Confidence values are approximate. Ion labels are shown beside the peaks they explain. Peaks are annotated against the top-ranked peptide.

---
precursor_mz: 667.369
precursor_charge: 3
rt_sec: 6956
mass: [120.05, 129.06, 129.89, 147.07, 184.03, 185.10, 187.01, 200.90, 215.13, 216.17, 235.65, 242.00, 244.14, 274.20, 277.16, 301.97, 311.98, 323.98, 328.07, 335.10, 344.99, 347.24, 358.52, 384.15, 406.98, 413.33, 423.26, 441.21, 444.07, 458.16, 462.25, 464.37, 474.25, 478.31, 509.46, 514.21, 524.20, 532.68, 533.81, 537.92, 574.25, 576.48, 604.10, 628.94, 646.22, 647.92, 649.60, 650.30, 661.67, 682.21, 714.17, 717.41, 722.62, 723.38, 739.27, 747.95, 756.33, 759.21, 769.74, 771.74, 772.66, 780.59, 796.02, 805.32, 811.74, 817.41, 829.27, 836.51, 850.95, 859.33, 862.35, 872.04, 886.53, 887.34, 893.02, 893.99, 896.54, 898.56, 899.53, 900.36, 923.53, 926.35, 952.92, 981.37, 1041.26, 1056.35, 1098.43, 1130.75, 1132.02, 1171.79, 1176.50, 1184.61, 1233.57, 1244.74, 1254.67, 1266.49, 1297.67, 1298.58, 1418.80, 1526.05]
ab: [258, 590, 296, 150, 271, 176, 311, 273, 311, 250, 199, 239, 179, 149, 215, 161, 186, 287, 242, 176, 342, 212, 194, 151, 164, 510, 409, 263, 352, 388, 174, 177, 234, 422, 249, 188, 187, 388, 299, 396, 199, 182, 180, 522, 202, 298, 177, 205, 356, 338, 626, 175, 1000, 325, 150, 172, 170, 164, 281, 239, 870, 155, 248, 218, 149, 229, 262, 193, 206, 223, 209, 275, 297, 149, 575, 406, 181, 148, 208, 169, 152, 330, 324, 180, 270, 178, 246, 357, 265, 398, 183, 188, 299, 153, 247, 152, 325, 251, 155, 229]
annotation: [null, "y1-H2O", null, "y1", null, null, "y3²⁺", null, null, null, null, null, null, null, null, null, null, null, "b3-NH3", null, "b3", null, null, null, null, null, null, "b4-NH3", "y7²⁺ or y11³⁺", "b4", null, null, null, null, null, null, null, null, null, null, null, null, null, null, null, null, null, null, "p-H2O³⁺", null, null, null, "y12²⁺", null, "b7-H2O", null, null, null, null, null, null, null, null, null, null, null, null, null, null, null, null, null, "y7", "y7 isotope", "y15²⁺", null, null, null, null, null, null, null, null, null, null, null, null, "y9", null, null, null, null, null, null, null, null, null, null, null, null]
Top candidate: TNELVLSLEDDERLLLK
Confidence: 99%
Mods: none | Molecular formula: C87H150N22O31 | Calculated mass: 1999.0837 Da | Share of listed intensity explained: 21% | Cleavages seen: 8 of 16 | From protein: UPF0538 protein C2orf76 (C2orf76, Q3KRA6) | Position in protein: 75-91 | Neutral mass: 1999.085 Da | Residues the ladder does not order: T1-N2, L6-L8, E9-D10, D11-L14

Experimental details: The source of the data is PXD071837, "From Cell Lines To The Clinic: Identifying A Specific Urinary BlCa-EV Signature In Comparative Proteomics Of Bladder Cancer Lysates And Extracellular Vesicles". organism=Homo sapiens. Proteins were digested with trypsin. Mass spectrometer Orbitrap Eclipse, fragmentation HCD. Low-resolution MS/MS; allow 0.5 m/z on fragment masses.